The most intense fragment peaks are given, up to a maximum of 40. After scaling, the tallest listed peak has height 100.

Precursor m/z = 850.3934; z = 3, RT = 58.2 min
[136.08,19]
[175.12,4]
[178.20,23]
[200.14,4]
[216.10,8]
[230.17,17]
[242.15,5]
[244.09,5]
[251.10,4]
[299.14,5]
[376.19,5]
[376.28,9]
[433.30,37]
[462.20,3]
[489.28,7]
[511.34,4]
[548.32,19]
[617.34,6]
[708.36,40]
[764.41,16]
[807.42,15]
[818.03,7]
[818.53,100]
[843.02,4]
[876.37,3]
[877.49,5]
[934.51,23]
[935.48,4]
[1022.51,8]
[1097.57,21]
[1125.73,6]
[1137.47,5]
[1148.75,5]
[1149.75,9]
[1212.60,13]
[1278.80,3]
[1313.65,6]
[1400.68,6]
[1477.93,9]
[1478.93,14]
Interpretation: TGGTYGEDLGADYNLSQVC(+57.02)DGK(+229.16)
Posterior probability: 90%
Modified residues: carbamidomethylation on C19 and a TMT 6/10/11-plex tag on K22
Elemental formula: C104[13C]4H166N27[15N]O41S
Precursor error: -0.3 ppm
Taxon: Mus musculus
Measured neutral mass: 2548.158 Da
Residues the ladder does not order: T1-G3, T4-D12, Y13-L15
Explained peaks:
[136.08,19] (immonium Y)
[175.12,4] (none)
[178.20,23] (none)
[200.14,4] (none)
[216.10,8] (b3)
[230.17,17] (cleaved tag)
[242.15,5] (LGA internal)
[244.09,5] (GAD internal)
[251.10,4] (none)
[299.14,5] (b4-H2O)
[376.19,5] (none)
[376.28,9] (y1)
[433.30,37] (y2)
[462.20,3] (b5-H2O)
[489.28,7] (none)
[511.34,4] (none)
[548.32,19] (y3)
[617.34,6] (none)
[708.36,40] (y4)
[764.41,16] (none)
[807.42,15] (y5)
[818.03,7] (none)
[818.53,100] (none)
[843.02,4] (none)
[876.37,3] (b9-H2O)
[877.49,5] (none)
[934.51,23] (none)
[935.48,4] (y6)
[1022.51,8] (y7)
[1097.57,21] (none)
[1125.73,6] (none)
[1137.47,5] (b12)
[1148.75,5] (none)
[1149.75,9] (none)
[1212.60,13] (none)
[1278.80,3] (none)
[1313.65,6] (none)
[1400.68,6] (none)
[1477.93,9] (none)
[1478.93,14] (none)

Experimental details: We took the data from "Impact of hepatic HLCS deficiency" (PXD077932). The sample comes from Mus musculus. Conditions of this sample: run type: fraction series; material: liver; genotype: Hlcs floxed; time: 24 h fasted; tmt mix: eGFP-injected control and iCre-injected Hlcs liver knockout; fraction: 10. The digestion used trypsin. Mass spectrometer Orbitrap Fusion Lumos, fragmentation HCD.